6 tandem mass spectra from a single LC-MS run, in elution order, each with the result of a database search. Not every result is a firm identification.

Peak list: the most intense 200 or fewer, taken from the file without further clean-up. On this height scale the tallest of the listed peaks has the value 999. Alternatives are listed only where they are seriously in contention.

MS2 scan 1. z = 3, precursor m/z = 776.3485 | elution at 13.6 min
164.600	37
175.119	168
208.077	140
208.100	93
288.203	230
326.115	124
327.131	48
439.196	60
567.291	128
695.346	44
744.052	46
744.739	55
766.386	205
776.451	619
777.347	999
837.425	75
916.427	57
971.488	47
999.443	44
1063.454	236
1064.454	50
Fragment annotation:
175.119  y1
326.115  y2
327.131  int. PDN
439.196  y3
567.291  y4
695.346  y5
766.386  y6
837.425  y7
999.443  b9-CH4SO
1063.454  b9
1064.454  b9 isotope
ID: ERNTDQATM[Oxidation]PDNTAAQKLC[Trioxidation]R [40%]; else another sequence or form [60%]

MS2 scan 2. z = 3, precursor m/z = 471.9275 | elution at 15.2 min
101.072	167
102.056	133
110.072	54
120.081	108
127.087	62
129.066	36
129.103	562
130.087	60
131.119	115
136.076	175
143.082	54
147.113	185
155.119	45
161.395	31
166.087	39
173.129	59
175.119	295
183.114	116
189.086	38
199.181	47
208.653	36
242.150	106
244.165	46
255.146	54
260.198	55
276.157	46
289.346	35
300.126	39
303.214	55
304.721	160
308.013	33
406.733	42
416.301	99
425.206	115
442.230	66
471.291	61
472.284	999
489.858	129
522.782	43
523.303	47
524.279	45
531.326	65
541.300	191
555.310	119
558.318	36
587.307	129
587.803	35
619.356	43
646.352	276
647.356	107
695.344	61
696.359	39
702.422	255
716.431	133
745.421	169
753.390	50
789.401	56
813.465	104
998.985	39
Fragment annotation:
101.072  imm Q
102.056  imm E
155.119  b1
175.119  y1
208.653  y3 2+
303.214  y2
416.301  y3
425.206  b4-NH3
442.230  b4
531.326  y4
541.300  b5
646.352  y5
647.356  y5 isotope
745.421  y6
ID: [Delta:H(2)C(2)]-KGTEVQVDDIKR [70%]; else another sequence or form [30%]

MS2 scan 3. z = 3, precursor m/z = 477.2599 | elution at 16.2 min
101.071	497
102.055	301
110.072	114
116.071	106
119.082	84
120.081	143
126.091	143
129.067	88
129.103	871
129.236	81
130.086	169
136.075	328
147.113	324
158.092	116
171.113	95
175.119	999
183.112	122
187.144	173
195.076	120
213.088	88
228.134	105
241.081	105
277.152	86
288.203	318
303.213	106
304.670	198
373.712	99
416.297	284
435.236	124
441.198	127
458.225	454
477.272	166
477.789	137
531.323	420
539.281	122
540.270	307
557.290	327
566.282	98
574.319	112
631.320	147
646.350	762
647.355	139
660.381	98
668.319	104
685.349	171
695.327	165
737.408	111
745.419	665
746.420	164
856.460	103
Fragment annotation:
101.071  imm Q
102.055  imm E
158.092  y1-NH3
171.113  b1
175.119  y1
228.134  b2
303.213  y2
416.297  y3
441.198  b4-NH3
458.225  b4
531.323  y4
539.281  b5-H2O
540.270  b5-NH3
557.290  b5
646.350  y5
647.355  y5 isotope
668.319  b6-NH3
685.349  b6
745.419  y6
746.420  y6 isotope
856.460  y7-NH3
ID: [Acetyl]-KGTEVQVDDIKR [85%]; else another sequence or form [15%]

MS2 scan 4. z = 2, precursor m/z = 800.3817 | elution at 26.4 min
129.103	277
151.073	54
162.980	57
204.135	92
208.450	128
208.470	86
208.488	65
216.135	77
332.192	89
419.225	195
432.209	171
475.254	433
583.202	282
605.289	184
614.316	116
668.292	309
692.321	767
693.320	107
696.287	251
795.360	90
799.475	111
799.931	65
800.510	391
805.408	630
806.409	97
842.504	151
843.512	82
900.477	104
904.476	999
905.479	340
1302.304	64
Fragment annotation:
129.103  y1-H2O
204.135  y2
216.135  b2
332.192  y4
419.225  y5
432.209  b4
583.202  b5
605.289  y7
668.292  a6
692.321  y8
693.320  y8 isotope
696.287  b6
795.360  b7
805.408  y9
806.409  y9 isotope
904.476  y10
905.479  y10 isotope
ID: SKDTC[Trioxidation]IVISGESGAGK [90%]

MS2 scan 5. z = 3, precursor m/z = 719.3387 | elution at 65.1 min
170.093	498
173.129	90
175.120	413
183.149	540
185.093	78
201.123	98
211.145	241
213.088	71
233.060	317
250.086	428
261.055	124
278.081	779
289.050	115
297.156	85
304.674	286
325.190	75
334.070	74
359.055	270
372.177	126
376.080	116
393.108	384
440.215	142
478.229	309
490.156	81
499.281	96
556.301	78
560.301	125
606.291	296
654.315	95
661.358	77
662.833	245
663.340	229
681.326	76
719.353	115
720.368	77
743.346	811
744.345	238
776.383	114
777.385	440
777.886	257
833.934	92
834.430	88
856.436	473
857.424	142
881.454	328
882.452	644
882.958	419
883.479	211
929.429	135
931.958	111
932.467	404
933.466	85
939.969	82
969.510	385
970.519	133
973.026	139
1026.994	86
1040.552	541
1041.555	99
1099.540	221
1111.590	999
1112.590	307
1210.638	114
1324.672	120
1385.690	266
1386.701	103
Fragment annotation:
175.120  y1
183.149  int. PL-CO
185.093  int. DP-CO
211.145  int. PL
213.088  int. DP
250.086  a2
261.055  b2-NH3
278.081  b2
325.190  int. PLN
372.177  y6 2+
376.080  b3-NH3
393.108  b3
440.215  int. DPLN
478.229  y4
490.156  b4
556.301  y10 2+
606.291  y5
681.326  y18 3+
743.346  y6
744.345  y6 isotope
777.385  y14 2+
777.886  y14 2+ isotope
833.934  y15 2+
834.430  y15 2+ isotope
856.436  y7
882.452  y16 2+
882.958  y16 2+ isotope
939.969  y17 2+
969.510  y8
970.519  y8 isotope
1040.552  y9
1041.555  y9 isotope
1111.590  y10
1112.590  y10 isotope
1210.638  y11
1324.672  y12
ID: NM[Dioxidation]DPLNDNVAALLHQSTDR [90%]

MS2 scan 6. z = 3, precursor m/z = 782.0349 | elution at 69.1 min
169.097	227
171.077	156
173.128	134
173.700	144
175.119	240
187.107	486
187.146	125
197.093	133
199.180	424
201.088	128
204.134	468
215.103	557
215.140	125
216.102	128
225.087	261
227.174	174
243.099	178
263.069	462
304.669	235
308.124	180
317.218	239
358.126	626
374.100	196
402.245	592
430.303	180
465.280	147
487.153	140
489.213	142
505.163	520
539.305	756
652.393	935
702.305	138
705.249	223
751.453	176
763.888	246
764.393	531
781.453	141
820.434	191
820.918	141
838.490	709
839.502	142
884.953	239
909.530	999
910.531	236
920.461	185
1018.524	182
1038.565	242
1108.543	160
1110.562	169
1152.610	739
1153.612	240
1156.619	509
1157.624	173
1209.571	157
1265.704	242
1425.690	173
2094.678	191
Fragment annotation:
169.097  int. SV-H2O
175.119  y1
187.107  int. SV
187.146  int. LT-CO
201.088  int. AE
215.103  a2
215.140  int. LT
225.087  b2-H2O
243.099  b2
263.069  int. DM[Oxidation]
358.126  b3
402.245  y3
487.153  b4-H2O
489.213  int. TC[Carbamidomethyl]LN
505.163  b4
539.305  y4
652.393  y5
705.249  b6
751.453  y6
763.888  y13 2+
820.434  y14 2+
838.490  y7
884.953  y15 2+
909.530  y8
910.531  y8 isotope
920.461  y16 2+
1038.565  y9
1152.610  y10
1153.612  y10 isotope
1265.704  y11
ID: [Acetyl]-AEDM[Oxidation]AELTC[Carbamidomethyl]LNEASVLHNLR [90%]

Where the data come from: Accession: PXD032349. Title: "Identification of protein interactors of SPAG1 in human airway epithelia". Derived from Homo sapiens. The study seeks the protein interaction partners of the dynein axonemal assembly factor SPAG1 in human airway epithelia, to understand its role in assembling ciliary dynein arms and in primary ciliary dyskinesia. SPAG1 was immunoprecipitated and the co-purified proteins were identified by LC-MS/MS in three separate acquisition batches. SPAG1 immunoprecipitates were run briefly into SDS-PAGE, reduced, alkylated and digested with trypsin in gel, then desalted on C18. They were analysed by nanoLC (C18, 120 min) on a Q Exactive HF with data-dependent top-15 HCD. For digestion, trypsin was used. Which instrument and fragmentation? Q Exactive HF and HCD.